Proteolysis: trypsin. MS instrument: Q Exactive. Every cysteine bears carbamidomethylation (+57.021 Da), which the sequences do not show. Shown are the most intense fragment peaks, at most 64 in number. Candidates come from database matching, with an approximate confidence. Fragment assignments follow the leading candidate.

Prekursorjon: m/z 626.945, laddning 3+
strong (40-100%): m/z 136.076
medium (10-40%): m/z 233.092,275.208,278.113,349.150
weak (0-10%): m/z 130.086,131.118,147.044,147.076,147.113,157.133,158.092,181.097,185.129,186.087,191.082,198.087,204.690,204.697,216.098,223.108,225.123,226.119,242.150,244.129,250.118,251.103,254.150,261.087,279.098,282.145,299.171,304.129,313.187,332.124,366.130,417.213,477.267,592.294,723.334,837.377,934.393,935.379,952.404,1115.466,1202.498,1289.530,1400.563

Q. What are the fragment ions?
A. 130.086 (y1-NH3) | 136.076 (Imm-Y) | 147.113 (y1) | 157.133 (internal-AL-CO) | 158.092 (internal-NA-CO) | 185.129 (internal-AL) | 186.087 (internal-NA) | 198.087 (internal-QS-H2O) | 216.098 (internal-QS) | 223.108 (internal-SY-CO) | 233.092 (internal-SY-H2O) | 242.150 (internal-LQ) | 244.129 (internal-DK) | 250.118 (a2) | 251.103 (internal-SY) | 261.087 (b2-NH3) | 275.208 (y2) | 278.113 (b2) | 279.098 (internal-YD) | 299.171 (internal-NAL) | 313.187 (internal-ALQ) | 332.124 (b3-NH3) | 349.150 (b3) | 366.130 (internal-SYD) | 477.267 (y4) | 592.294 (y5) | 723.334 (y6) | 837.377 (y7) | 934.393 (y8-H2O) | 935.379 (y8-NH3) | 952.404 (y8) | 1115.466 (y9) | 1202.498 (y10) | 1289.530 (y11) | 1400.563 (y12-NH3)

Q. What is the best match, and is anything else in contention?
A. YNALQSSYDNMDSDKK - 99%

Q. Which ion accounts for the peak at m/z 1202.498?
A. m/z 1202.498 is labelled y10, which refers to the last 10 residues (SYDNMDSDKK), charge 1+.

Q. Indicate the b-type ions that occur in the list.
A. b2 and b3.

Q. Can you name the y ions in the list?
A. y1, y2, y4, y5, y6, y7, y8, y9, y10 and y11.